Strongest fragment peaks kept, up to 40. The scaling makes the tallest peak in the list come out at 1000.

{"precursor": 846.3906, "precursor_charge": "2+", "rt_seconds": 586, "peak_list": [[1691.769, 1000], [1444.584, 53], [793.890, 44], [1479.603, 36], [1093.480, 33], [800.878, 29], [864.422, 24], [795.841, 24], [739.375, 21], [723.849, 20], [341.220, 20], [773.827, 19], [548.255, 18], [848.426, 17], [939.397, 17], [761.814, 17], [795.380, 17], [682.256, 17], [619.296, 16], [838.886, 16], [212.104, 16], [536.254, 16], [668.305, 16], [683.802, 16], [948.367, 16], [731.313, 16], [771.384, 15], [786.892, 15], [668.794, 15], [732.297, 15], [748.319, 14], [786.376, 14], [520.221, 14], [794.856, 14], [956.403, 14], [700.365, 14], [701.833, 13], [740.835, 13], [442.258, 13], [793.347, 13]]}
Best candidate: VIQEEHQEYC(+57.02)QTK
Assignment confidence: strong
Modified residues: carbamidomethylation on C10 | Precursor error: +2.7 ppm | Backbone bonds with an ion: 6 of 12 | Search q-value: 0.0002 | Source protein: DIS3-like exonuclease 1 (Dis3l, Q8C0S1) | Measured neutral mass: 1690.767 Da | Order taken from the database: V1-I2, E8-Y9, C10-K13
Marked peaks:
341.220  b(3)
536.254  y(4)
731.313  y(11)-H2O++
864.422  b(7)
939.397  y(7)-NH3
956.403  y(7)
1093.480  y(8)
1479.603  y(11)
1691.769  prec

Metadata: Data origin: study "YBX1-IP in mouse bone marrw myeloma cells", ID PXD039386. The biological source of the sample is Mus musculus. Proteins interacting with YBX1 were immunoprecipitated from total lysate of mouse bone marrow myeloma cells using a YBX1 antibody and identified by mass spectrometry. The sample: material: bone marrow myeloma cells; treatment: immunoprecipitation with anti-YBX1 antibody; extract: YBX1 immunoprecipitate, in-gel trypsin digest. Proteins were proteolysed with trypsin. Data were collected with CID fragmentation on Q Exactive HF.